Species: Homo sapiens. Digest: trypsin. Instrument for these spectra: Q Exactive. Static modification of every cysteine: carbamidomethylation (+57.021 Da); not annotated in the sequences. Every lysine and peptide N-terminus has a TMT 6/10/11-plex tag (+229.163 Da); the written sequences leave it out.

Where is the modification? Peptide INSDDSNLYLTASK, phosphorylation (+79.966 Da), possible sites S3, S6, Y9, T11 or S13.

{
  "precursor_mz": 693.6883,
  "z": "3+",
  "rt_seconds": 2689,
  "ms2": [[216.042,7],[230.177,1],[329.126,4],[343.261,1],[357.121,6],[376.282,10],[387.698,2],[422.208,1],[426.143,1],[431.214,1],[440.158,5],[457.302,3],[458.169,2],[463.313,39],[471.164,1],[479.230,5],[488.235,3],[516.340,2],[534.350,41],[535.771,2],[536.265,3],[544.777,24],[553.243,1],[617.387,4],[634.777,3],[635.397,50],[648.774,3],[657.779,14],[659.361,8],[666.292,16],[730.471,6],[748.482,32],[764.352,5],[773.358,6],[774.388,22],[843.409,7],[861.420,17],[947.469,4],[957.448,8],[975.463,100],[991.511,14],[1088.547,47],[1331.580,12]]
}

The position is Y9, as in INSDDSNLY[Phospho]LTASK. Localization to Y9 is in line with y4 at 635.397, y5 at 748.482 and b9 at 1331.580; localization to T11 is not. It is Y9, and not S6, that fits b6 at 861.420, b7 at 975.463 and b8 at 1088.547. Localization to Y9 is in line with y2 at 463.313, y3 at 534.350 and y4 at 635.397; localization to S13 is not.

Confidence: very strong
Assignments:
- y1, 376.282
- y2, 463.313
- y3, 534.350
- y4, 635.397
- y5, 748.482
- y6, 991.511
- b1, 343.261
- b2, 457.302
- b4, 659.361
- b5, 774.388
- b6, 861.420
- b7, 975.463
- b8, 1088.547
- b9, 1331.580
- y4-18, 617.387
- y5-18, 730.471
- b6-18, 843.409
- b7-18, 957.448
- a3, 516.340
- a7, 947.469
- int. LY[Phospho]-28, 329.126
- int. LY[Phospho], 357.121
- int. Y[Phospho]LT-18, 440.158
- int. Y[Phospho]LT, 458.169
- int. NLY[Phospho], 471.164
- imm Y(ph), 216.042